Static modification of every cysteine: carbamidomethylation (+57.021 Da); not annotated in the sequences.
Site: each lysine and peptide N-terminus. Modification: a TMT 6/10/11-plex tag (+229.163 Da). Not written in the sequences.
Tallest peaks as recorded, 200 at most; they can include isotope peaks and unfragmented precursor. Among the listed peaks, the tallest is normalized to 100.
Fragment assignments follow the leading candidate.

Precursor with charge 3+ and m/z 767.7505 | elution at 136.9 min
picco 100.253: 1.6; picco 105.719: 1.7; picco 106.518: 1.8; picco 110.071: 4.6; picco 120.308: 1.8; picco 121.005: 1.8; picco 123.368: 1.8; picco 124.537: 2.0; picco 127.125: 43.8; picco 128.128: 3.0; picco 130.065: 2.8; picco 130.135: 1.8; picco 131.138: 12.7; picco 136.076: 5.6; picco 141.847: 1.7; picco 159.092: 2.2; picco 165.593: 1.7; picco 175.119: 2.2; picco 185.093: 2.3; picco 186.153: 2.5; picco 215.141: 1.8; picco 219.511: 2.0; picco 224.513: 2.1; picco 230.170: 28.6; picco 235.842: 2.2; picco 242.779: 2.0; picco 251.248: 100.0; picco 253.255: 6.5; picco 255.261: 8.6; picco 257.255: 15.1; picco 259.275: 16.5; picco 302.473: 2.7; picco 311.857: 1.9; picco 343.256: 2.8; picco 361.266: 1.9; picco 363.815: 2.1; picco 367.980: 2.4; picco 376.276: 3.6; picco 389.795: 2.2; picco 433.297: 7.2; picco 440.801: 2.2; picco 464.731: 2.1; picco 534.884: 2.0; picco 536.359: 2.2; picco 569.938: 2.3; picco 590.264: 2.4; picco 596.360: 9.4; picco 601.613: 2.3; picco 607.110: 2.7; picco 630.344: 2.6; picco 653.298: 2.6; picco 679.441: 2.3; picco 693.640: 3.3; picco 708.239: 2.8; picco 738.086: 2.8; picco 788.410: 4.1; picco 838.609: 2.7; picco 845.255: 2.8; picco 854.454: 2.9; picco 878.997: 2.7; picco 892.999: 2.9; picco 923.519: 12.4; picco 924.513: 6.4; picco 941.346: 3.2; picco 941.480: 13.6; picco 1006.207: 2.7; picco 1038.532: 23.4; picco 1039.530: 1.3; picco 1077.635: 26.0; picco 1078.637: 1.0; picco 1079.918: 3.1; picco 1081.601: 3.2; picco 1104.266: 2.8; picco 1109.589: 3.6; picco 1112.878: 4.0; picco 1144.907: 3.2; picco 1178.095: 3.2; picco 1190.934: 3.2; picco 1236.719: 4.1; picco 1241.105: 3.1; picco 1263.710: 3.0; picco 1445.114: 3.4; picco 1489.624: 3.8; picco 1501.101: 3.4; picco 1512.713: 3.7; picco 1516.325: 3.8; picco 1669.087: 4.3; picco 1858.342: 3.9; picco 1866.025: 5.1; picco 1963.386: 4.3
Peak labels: 127.125 (tag reporter), 128.128 (tag reporter), 130.135 (tag reporter), 131.138 (tag reporter), 136.076 (immonium Y), 159.092 (immonium W), 230.170 (tag ion), 376.276 (y1), 433.297 (y2), 596.360 (y3), 854.454 (y5), 941.480 (y6), 1038.532 (y7), 1039.530 (y7 iso1), 1077.635 (b5), 1078.637 (b5 iso1), 1263.710 (b6)
Best hit: FKVEDWPSEEYGK
Certainty: 0.99
Formula: C99[13C]12H164N19[15N]3O30
Calculated monoisotopic mass: 2300.2297 Da
Error: -0.0 ppm
Backbone bonds with an ion: 7 of 12
Source protein: Actin-modulator (MGAL_10B002664, A0A8B6D0L8)
Location: 56-68
Species: Mytilus galloprovincialis

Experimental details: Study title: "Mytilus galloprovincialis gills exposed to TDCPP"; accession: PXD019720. Sample origin: Mytilus galloprovincialis. Proteins were proteolysed with trypsin. The experiment used LTQ Orbitrap Elite as its mass spectrometer.